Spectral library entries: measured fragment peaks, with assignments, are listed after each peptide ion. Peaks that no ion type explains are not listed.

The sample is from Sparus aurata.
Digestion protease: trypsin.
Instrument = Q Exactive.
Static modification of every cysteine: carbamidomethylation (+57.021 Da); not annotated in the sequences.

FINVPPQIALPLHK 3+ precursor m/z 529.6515
1016.621 ... 106 = y9 | 791.509 ... 94 = y7 | 678.426 ... 135 = y6 | 557.340 ... 569 = y10++ | 508.813 ... 95 = y9++ | 494.306 ... 246 = y4 | 474.270 ... 92 = b4 | 375.201 ... 211 = b3 | 323.170 ... 162 = internal PPQ | 284.171 ... 170 = y2 |
261.158 ... 140 = b2 | 233.164 ... 506 = a2 | 226.118 ... 86 = internal PQ | 197.128 ... 103 = internal VP | 147.112 ... 250 = y1 | 130.086 ... 139 = y1-NH3 | 129.102 ... 299 = y1-H2O | 120.080 ... 999 = immonium F | 110.071 ... 391 = immonium H
Confidence in the match: secure

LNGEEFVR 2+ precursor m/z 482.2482
850.398 ... 76 = y7 | 833.373 ... 42 = y7-NH3 | 736.357 ... 148 = y6 | 550.294 ... 105 = y4 | 421.252 ... 61 = y3 | 228.133 ... 58 = b2 | 211.106 ... 62 = b2-NH3 | 175.118 ... 103 = y1 | 120.080 ... 38 = immonium F | 102.055 ... 73 = immonium E |
86.096 ... 999 = immonium L/I | 84.044 ... 101 = immonium E-H2O | 72.081 ... 82 = immonium V
Confidence in the match: secure

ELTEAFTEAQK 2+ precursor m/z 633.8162
1024.490 ... 372 = y9 | 923.443 ... 214 = y8 | 794.400 ... 525 = y7 | 723.363 ... 462 = y6 | 576.295 ... 339 = y5 | 346.207 ... 181 = y3 | 326.169 ... 276 = b3-H2O | 302.133 ... 185 = internal TEA | 258.144 ... 152 = y2-NH3 | 243.133 ... 243 = b2 |
231.096 ... 377 = internal TE | 225.122 ... 208 = b2-H2O | 215.138 ... 999 = a2 | 213.086 ... 152 = internal TE-H2O | 203.102 ... 197 = internal TE-CO | 147.112 ... 456 = y1 | 130.086 ... 277 = y1-NH3 | 129.102 ... 574 = y1-H2O | 120.080 ... 269 = immonium F | 102.055 ... 281 = a1 |
101.071 ... 206 = immonium Q
Confidence in the match: secure